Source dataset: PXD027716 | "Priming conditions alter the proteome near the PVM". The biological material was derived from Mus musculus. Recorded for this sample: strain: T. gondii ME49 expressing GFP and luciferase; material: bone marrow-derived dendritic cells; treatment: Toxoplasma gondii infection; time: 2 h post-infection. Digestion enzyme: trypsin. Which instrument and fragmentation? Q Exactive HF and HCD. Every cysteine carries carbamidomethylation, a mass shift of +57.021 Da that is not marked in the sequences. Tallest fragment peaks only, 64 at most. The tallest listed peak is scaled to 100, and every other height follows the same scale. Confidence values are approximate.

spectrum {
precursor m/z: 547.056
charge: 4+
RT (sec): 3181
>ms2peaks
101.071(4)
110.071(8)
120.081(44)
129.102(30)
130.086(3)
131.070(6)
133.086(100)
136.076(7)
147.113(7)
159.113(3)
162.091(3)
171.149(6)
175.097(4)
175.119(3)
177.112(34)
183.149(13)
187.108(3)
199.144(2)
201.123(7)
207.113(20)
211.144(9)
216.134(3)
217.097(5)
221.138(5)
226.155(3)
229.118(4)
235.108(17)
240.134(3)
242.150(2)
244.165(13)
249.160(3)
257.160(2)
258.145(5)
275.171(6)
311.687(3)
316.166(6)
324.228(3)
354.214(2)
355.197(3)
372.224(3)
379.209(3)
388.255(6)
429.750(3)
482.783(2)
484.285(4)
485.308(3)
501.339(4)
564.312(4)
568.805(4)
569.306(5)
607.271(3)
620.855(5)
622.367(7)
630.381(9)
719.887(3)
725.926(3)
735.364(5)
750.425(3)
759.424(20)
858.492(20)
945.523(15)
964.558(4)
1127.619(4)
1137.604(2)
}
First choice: KEDFSKPIIYTLQHIQPK (high)
Mods: none
Elemental formula: C102H161N25O28
Calculated mass: 2184.1943 Da
Share of listed intensity explained: 35%
Bond coverage: 12 of 17
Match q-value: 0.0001
Organism: Mus musculus
Precursor neutral mass: 2184.195 Da
Fragment assignments: 147.113 (y1), 244.165 (y2), 372.224 (y3), 485.308 (y4), 622.367 (y5), 311.687 (y5++), 750.425 (y6), 964.558 (y8), 482.783 (y8++), 1127.619 (y9), 564.312 (y9++), 620.855 (y10++), 725.926 (y12++), 484.285 (y12+++), 258.145 (b2), 607.271 (b5), 735.364 (b6), 129.102 (y1-H2O), 130.086 (y1-NH3), 226.155 (y2-H2O), 354.214 (y3-H2O), 355.197 (y3-NH3), 240.134 (b2-H2O), 324.228 (internal-PII), 379.209 (internal-LQH), 101.071 (Imm-Q), 110.071 (Imm-H), 120.081 (Imm-F), 136.076 (Imm-Y)
Another precursor seems to contribute: FSVEEIIQK, 2+, precursor 546.80. Ions: 235.108 (b2), 275.171 (y2), 388.255 (y3), 501.339 (y4), 630.381 (y5), 759.424 (y6), 858.492 (y7), 945.523 (y8)